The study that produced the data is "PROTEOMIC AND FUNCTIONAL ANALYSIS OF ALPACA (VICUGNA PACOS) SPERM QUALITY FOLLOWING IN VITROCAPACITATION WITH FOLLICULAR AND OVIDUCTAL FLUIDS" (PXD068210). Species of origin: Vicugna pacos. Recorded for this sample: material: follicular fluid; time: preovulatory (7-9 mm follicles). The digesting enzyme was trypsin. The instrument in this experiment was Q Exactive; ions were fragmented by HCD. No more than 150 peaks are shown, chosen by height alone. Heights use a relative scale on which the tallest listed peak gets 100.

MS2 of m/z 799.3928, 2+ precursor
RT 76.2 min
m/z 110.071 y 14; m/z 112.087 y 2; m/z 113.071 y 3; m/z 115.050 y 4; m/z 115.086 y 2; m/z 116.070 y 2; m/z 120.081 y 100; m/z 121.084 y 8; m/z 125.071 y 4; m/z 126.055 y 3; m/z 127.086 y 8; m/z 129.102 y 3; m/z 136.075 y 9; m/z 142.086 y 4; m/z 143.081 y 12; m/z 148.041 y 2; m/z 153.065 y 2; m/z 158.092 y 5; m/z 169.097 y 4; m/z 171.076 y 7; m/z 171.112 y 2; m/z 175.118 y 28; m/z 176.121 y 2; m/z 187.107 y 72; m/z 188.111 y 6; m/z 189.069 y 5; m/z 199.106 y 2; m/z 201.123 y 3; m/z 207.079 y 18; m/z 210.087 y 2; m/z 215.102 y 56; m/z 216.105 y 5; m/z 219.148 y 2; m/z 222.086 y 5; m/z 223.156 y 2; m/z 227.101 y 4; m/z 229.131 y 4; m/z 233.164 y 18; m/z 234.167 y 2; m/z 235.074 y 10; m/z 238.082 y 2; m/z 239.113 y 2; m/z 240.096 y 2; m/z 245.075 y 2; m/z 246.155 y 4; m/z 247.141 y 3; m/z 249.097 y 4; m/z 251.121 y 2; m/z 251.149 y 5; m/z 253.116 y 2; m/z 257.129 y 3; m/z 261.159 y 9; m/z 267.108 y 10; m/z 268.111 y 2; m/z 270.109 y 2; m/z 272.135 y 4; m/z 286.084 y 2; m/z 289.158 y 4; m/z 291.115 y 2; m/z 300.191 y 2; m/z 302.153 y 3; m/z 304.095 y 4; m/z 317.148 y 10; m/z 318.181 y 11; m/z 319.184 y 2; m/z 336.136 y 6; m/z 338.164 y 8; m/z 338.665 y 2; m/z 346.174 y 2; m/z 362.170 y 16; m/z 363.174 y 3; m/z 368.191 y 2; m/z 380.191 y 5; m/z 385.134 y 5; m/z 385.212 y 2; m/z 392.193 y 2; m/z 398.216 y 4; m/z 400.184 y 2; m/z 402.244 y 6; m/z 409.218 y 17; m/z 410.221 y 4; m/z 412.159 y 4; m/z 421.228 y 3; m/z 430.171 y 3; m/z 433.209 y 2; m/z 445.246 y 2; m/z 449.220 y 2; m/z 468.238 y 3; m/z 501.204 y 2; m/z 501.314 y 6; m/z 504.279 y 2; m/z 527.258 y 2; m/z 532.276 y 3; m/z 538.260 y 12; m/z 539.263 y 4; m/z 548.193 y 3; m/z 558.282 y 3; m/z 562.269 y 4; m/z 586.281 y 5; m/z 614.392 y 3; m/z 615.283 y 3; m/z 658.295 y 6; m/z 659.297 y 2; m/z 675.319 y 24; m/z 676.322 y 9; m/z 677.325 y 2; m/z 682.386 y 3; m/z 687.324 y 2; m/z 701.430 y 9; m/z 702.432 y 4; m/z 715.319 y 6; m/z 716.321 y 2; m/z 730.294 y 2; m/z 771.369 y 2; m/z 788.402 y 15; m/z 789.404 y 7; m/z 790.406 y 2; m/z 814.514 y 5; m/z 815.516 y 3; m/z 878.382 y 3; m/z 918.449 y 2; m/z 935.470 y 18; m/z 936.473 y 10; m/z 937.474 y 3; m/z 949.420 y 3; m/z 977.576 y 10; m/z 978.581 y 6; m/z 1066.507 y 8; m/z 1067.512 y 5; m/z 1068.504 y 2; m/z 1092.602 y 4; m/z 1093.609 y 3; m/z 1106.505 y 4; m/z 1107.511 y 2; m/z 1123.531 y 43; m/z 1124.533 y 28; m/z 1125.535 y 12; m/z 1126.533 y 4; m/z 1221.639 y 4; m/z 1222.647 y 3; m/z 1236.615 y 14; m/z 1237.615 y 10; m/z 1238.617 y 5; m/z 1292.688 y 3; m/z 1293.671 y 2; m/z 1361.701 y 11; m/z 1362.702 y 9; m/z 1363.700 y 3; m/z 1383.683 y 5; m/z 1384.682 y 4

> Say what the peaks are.
175.118 is y1, 246.155 is y2, 409.218 is y3, 538.260 is y4, 675.319 is y5, 788.402 is y6, 935.470 is y7, 468.238 is y7^2, 1066.507 is y8, 1123.531 is y9, 562.269 is y9^2, 1236.615 is y10, 1383.683 is y11, 215.102 is b2, 362.170 is b3, 532.276 is b5, 158.092 is y1-17, 229.131 is y2-17, 392.193 is y3-17, 658.295 is y5-17, 771.369 is y6-17, 918.449 is y7-17, 1106.505 is y9-17, 586.281 is b10-18^2, 187.107 is a2, 504.279 is a5, 171.112 is LG internal, 189.069 is GM internal, 219.148 is VF-28 internal, 223.156 is LH-28 internal, 233.164 is FL-28 internal, 239.113 is HE-28 internal, 247.141 is VF internal, 249.097 is HE-18 internal, 251.149 is LH internal, 261.159 is FL internal, 267.108 is HE internal, 302.153 is LGM internal, 318.181 is FLG internal, 336.136 is GMF internal, 380.191 is LHE internal, 398.216 is FLH internal, 412.159 is HEY-18 internal, 430.171 is HEY internal, 449.220 is FLGM internal, 501.204 is HEYA internal, 527.258 is FLHE internal, 110.071 is immonium H, 112.087 is immonium R-17, 120.081 is immonium F, 136.075 is immonium Y, 121.084 is immonium F iso1, 176.121 is y1 iso1, 188.111 is a2 iso1, 216.105 is b2 iso1, 234.167 is FL-28 internal iso1, 268.111 is HE internal iso1, 319.184 is FLG internal iso1, 363.174 is b3 iso1, 410.221 is y3 iso1, 539.263 is y4 iso1, 659.297 is y5-17 iso1, 676.322 is y5 iso1, 677.325 is y5 iso2, 789.404 is y6 iso1, 790.406 is y6 iso2, 936.473 is y7 iso1, 937.474 is y7 iso2, 1067.512 is y8 iso1, 1107.511 is y9-17 iso1, 1124.533 is y9 iso1, 1125.535 is y9 iso2, 1126.533 is y9 iso3, 1237.615 is y10 iso1, 1238.617 is y10 iso2, 1384.682 is y11 iso1

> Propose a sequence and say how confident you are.
1) DVFLGMFLHEYAR	0.99

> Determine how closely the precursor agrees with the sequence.
The expected m/z is 799.3952, making the error -3.0 ppm.

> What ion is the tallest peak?
The peak at m/z 120.081 comes from immonium F, that is, the immonium ion of phenylalanine.